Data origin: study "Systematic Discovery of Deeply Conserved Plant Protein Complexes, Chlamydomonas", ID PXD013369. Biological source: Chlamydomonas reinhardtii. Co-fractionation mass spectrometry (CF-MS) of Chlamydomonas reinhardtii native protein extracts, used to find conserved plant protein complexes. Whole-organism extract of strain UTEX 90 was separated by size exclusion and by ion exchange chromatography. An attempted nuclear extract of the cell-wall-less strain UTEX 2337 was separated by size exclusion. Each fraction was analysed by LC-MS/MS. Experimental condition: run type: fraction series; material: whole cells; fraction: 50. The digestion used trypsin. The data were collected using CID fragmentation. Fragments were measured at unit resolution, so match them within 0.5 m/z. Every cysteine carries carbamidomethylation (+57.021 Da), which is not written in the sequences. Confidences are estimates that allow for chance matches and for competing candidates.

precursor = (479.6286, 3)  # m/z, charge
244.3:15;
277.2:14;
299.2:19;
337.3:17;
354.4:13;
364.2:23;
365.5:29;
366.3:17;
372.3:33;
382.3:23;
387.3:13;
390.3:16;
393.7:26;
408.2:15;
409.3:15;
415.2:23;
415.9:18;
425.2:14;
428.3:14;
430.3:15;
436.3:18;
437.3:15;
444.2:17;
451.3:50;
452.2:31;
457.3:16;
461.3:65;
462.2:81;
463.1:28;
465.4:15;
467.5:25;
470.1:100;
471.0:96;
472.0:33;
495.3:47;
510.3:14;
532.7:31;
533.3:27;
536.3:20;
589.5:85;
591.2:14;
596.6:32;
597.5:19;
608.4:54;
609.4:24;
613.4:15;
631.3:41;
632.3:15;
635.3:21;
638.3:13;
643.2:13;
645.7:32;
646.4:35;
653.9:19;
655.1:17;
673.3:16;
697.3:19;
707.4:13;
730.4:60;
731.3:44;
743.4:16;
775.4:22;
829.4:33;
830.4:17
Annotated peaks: y4 at 536.3, y5 at 673.3, y6 at 730.4, y7 at 829.4, y7++ at 415.2, b3 at 382.3, b4 at 495.3, b5 at 608.4, b6 at 707.4, b6++ at 354.4, b8++ at 451.3, b9++ at 532.7, b10++ at 589.5, b11++ at 646.4, b3-H2O at 364.2, b5 iso1 at 609.4, y7 iso1 at 830.4
Top hit: RPQLLVGHYLLK
Match confidence: secure, 99%
Modifications: none
Calculated mass: 1435.8664 Da
Error: -1.7 ppm
Intensity explained: 32%
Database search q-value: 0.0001
Taxon: Chlamydomonas reinhardtii